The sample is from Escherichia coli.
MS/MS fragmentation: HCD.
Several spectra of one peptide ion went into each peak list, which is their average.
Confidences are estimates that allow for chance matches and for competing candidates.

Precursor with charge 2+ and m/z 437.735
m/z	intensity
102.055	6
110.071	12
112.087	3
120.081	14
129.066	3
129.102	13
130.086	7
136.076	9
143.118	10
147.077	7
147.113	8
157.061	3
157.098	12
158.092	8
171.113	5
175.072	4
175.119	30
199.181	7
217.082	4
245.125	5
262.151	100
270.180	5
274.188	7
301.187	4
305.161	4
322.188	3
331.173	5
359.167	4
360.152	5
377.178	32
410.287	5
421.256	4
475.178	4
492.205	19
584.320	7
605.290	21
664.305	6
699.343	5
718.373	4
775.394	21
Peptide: VGLLDN(deam)SR 99%
Share of listed intensity explained: 70%; Protein's organism: Escherichia coli; Order taken from the database: none
Ion assignments: 175.12 = y1; 262.15 = y2; 377.18 = y3; 492.21 = y4; 605.29 = y5; 718.37 = y6; 775.39 = y7; 157.10 = b2; 270.18 = b3; 158.09 = y1-NH3; 245.13 = y2-NH3; 359.17 = y3-H2O; 360.15 = y3-NH3; 475.18 = y4-NH3; 129.10 = a2; 143.12 = int(GL-CO); 171.11 = int(GL); 112.09 = immonium R-NH3